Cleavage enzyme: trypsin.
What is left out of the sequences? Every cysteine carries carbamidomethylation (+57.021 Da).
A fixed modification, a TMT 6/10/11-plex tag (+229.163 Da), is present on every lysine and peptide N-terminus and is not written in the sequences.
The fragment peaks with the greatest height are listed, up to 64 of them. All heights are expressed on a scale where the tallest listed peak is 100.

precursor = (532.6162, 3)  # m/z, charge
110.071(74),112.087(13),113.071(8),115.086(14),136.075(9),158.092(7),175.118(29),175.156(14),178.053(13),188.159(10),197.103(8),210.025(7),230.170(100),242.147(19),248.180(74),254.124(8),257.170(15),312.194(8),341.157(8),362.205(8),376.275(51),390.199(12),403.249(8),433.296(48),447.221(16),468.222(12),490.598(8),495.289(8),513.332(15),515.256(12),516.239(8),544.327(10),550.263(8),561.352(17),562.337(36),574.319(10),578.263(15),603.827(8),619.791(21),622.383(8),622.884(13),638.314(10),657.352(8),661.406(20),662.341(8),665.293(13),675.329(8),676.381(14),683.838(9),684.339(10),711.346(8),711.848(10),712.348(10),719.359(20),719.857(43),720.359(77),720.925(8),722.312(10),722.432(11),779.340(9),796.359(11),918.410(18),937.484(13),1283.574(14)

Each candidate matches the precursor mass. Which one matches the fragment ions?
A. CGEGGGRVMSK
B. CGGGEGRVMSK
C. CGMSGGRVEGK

C; CGMSGGRVEGK. How many b and y ions does each candidate match? 4 for A, 4 for B and 12 for C.

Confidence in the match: confident, 99%
Peaks accounted for: imm. R-NH3 (112.087), tag ion (230.170), a1 (362.205), y1 (376.275), b1 (390.199), y2 (433.296), b2 (447.221), b7^2+ (468.222), y3-H2O (544.327), a3 (550.263), y3 (562.337), b3 (578.263), y10^2+ (603.827), y4 (661.406), b4 (665.293), b5 (722.312), b6 (779.340), b7-NH3 (918.410)